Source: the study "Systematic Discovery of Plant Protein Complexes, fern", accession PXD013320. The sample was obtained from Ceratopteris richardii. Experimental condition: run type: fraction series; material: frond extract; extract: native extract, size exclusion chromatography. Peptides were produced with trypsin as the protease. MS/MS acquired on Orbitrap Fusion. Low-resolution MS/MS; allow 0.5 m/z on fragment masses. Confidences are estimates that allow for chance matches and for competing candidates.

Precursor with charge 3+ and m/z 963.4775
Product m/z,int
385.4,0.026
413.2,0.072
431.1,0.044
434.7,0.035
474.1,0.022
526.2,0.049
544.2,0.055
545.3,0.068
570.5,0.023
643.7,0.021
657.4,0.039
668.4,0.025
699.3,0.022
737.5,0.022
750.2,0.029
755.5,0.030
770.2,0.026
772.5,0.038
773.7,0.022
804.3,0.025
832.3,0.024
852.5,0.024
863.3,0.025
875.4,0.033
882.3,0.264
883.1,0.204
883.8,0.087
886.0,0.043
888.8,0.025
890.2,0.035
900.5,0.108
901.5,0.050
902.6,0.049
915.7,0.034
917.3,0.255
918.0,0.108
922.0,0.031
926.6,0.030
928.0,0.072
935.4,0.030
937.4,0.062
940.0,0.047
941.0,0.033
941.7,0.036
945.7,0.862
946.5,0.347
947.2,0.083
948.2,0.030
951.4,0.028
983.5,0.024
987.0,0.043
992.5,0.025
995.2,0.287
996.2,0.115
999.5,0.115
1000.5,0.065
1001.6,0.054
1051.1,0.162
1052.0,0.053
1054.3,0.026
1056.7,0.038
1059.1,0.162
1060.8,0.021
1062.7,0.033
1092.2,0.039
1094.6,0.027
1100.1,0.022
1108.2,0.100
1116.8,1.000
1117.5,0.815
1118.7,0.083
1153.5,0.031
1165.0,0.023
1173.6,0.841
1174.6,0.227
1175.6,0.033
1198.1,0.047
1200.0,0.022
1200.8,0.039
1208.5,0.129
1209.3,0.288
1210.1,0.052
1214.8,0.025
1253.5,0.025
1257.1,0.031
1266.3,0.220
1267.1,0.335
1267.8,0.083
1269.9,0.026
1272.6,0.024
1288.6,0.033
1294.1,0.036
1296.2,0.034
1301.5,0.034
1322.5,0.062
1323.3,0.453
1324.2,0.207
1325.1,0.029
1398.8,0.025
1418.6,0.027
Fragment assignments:
544.2: b5
657.4: b6
772.5: b7
863.3: y8
882.3: y25(3+) or b8-H2O
900.5: b8
901.5: b8 isotope
917.3: y17(2+)
945.7: y18(2+)
995.2: y19(2+)
999.5: b9
1059.1: y20(2+)
1116.8: y21(2+)
1173.6: y22(2+)
1208.5: y23(2+) or b12-H2O
1266.3: y24(2+)
Best hit: MILDAIDQVGGIYLVTADHGNAEDMVK, secure
Modified residues: none; Molecular formula: C125H202N32O42S2; Share of listed intensity explained: 42%; Protein's organism: Ceratopteris richardii; Measured neutral mass: 2887.411 Da; Stretches of unproven order: M1-L3, D4-A5, G11-H19, G20-K27